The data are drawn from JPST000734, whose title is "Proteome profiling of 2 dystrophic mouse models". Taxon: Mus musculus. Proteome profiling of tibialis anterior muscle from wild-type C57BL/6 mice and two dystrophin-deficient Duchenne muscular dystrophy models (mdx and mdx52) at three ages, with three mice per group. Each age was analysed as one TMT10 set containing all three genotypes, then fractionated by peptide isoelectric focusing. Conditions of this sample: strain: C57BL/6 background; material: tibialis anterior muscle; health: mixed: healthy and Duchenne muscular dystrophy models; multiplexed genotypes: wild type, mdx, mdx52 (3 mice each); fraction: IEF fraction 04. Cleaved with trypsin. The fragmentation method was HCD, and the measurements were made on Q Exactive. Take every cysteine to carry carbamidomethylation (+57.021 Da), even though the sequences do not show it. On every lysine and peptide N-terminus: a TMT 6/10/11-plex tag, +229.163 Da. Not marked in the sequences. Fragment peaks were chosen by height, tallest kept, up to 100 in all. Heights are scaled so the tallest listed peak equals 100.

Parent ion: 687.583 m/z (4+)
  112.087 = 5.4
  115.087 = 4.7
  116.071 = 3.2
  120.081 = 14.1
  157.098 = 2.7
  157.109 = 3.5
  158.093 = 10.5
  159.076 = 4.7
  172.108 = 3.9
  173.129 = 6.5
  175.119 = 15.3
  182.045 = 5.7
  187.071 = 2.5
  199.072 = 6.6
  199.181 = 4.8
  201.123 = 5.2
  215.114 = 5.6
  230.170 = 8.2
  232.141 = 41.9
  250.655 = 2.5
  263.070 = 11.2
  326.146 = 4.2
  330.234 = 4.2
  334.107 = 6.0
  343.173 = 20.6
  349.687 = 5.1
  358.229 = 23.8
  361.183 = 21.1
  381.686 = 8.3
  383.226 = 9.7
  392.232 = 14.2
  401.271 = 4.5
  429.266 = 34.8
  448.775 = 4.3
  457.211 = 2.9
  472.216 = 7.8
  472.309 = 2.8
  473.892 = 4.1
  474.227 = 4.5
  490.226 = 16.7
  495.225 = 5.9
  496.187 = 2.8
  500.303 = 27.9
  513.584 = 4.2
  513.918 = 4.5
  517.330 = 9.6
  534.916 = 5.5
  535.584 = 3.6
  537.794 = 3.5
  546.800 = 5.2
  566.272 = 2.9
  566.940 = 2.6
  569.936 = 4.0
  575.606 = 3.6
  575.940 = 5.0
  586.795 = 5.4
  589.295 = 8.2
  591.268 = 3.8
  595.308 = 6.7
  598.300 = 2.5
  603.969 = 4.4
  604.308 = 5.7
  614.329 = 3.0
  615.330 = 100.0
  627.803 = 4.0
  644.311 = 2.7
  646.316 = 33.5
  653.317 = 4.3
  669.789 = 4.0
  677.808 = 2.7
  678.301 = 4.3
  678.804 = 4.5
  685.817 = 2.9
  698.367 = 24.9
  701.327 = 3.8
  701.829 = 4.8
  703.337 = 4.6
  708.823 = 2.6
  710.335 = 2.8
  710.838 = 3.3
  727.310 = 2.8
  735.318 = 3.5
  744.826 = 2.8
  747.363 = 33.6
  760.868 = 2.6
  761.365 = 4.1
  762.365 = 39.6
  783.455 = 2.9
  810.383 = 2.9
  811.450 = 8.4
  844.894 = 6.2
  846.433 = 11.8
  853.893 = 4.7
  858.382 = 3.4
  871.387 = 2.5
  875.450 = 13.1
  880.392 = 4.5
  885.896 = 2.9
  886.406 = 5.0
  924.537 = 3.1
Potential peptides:
  QAADM(+15.99)ILLDDNFASIVTGVEEGR and a calcium ion in place of two protons (+37.947 Da), position not fixed by the fragments [strong]
Assignments:
112.087  imm(R-17)
120.081  imm(F)
157.098  int(GV)
157.109  y_1-18
158.093  y_1-17
159.076  int(AS)
173.129  int(SI-28)
175.119  y_1
187.071  int(AD)
201.123  int(SI)
215.114  y_2-17
230.170  cleaved tag
232.141  y_2
263.070  int(DM(+15.99))
330.234  a_1
334.107  int(ADM(+15.99))
343.173  y_3-18
358.229  b_1
361.183  y_3
401.271  a_2
429.266  b_2
472.216  y_4-18
472.309  a_3
490.226  y_4
500.303  b_3
589.295  y_5
598.300  b_4-17
615.330  b_4
646.316  y_6
698.367  b_5-64
747.363  y_7
762.365  b_5
811.450  b_6-64
846.433  y_8
871.387  y_16-18^2
875.450  b_6
880.392  y_16^2
924.537  b_7-64